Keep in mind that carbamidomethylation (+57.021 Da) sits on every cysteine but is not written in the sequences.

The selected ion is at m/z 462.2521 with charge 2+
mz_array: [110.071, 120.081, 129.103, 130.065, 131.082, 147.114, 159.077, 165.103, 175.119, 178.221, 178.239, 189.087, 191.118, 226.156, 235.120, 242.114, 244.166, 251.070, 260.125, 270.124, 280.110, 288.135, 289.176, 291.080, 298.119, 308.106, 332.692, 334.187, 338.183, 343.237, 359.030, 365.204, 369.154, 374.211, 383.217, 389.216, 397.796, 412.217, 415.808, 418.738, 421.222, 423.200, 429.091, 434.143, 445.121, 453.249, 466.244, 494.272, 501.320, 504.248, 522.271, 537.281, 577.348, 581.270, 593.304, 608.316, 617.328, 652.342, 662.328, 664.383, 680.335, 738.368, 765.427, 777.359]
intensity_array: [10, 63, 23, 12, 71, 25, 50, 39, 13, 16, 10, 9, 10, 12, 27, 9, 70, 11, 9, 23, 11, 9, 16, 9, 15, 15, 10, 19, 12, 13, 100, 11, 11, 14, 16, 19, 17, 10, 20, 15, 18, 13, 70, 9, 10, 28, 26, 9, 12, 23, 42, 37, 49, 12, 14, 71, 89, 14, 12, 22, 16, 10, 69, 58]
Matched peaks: y1 +K 147.11, y2 +P 244.17, y3 +V 343.24, y5 +PH 577.35, y5++ 289.18, y6 +S 664.38, y6++ 332.69, y7 +T 765.43, y7++ 383.22, y8++ +A 418.74, b2 +SA 159.08, b3 +T 260.13, b6 +SPH 581.27, b7 +V 680.34, y1-H2O 129.10, y2-H2O 226.16, y7-H2O++ 374.21, b3-H2O 242.11, b7-H2O 662.33, a2 131.08, a7 652.34, precursor-H2O++ 453.25, internal PHV 334.19, internal SPHV 421.22, internal TSPH 423.20, Imm-H 110.07
Candidate sequences:
#1 SATSPHVPK (99%)
Formula: C40H66N12O13
Calculated monoisotopic mass: 922.4872 Da
Intensity explained: 40%
Bonds covered: 7 of 8
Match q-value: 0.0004
Precursor neutral mass: 922.490 Da
Termini: one end was not made by the enzyme

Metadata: Digested with trypsin. The measurements used Orbitrap Fusion Lumos as the mass spectrometer and HCD for fragmentation.